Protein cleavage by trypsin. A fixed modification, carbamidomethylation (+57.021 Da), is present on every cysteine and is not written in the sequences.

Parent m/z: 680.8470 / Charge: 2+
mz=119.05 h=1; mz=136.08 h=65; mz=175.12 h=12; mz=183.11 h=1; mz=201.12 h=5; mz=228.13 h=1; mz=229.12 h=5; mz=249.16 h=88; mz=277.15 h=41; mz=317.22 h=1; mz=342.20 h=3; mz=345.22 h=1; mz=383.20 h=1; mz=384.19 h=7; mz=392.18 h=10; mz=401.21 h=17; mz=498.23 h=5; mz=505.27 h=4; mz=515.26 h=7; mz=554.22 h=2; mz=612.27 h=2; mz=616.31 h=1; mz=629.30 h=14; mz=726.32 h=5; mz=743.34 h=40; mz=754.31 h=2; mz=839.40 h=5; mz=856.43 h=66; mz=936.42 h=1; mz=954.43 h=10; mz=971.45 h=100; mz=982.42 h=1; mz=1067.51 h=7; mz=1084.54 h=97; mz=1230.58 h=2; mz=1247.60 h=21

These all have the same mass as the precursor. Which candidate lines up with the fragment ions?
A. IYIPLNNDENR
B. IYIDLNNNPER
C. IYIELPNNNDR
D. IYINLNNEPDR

Candidate B, IYIDLNNNPER. Looking at matched b and y ions, we get 5 for A, 11 for B, 5 for C and 5 for D.

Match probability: 99%
Marked peaks: {"175.12": "y1", "401.21": "y3", "515.26": "y4", "629.30": "y5", "743.34": "y6", "856.43": "y7", "971.45": "y8", "1084.54": "y9", "1247.60": "y10", "277.15": "b2", "505.27": "b4", "383.20": "y3-H2O", "384.19": "y3-NH3", "498.23": "y4-NH3", "612.27": "y5-NH3", "726.32": "y6-NH3", "839.40": "y7-NH3", "954.43": "y8-NH3", "1067.51": "y9-NH3", "1230.58": "y10-NH3", "249.16": "a2", "201.12": "int. ID-CO", "228.13": "int. LN", "229.12": "int. ID", "342.20": "int. IDL", "392.18": "int. YID", "136.08": "Imm-Y"}